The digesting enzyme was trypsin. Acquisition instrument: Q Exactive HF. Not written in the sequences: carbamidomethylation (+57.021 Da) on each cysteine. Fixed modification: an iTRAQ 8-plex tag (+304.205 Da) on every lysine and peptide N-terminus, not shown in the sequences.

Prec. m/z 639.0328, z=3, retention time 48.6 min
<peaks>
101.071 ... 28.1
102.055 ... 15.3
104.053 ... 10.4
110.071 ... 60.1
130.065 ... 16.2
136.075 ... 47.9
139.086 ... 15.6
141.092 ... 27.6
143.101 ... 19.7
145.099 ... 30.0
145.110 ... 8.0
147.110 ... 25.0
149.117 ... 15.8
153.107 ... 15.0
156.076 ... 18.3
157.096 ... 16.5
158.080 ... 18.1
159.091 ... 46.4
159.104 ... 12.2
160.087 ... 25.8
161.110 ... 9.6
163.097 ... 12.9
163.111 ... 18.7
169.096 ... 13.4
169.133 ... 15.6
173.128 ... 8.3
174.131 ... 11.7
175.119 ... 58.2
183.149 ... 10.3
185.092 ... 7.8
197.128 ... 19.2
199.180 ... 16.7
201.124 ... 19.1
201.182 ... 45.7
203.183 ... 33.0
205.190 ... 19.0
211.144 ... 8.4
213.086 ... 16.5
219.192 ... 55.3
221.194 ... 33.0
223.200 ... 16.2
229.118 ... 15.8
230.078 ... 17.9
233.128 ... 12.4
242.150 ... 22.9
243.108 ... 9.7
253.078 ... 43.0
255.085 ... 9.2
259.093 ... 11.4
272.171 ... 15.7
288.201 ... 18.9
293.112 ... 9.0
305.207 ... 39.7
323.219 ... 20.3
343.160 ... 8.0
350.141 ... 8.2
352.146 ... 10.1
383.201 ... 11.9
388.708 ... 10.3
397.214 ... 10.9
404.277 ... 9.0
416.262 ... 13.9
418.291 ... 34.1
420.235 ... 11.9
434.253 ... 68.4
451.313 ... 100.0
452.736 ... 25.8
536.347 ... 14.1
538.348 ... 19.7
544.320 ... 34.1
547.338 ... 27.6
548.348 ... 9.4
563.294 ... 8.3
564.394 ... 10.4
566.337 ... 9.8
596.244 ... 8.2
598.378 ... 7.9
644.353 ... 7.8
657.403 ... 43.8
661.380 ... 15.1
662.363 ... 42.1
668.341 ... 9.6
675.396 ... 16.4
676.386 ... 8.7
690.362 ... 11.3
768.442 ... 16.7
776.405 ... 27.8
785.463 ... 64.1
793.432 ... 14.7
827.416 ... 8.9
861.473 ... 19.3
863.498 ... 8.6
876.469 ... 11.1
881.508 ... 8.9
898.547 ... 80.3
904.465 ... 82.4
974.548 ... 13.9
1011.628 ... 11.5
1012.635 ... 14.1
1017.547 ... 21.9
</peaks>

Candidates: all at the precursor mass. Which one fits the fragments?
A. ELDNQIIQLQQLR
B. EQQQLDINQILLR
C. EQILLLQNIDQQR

Answer A: ELDNQIIQLQQLR.

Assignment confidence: 99%
Interpreted peaks:
  101.071 imm Q
  102.055 imm E
  175.119 y(1)
  288.201 y(2)
  343.160 internal LDN
  416.262 y(3)
  434.253 b(1)
  544.320 y(4)
  547.338 b(2)
  644.353 b(3)-H2O
  657.403 y(5)
  662.363 b(3)
  768.442 y(6)-NH3
  776.405 b(4)
  785.463 y(6)
  876.469 a(5)
  881.508 y(7)-NH3
  898.547 y(7)
  904.465 b(5)
  1011.628 y(8)
  1012.635 y(8) isotope
  1017.547 b(6)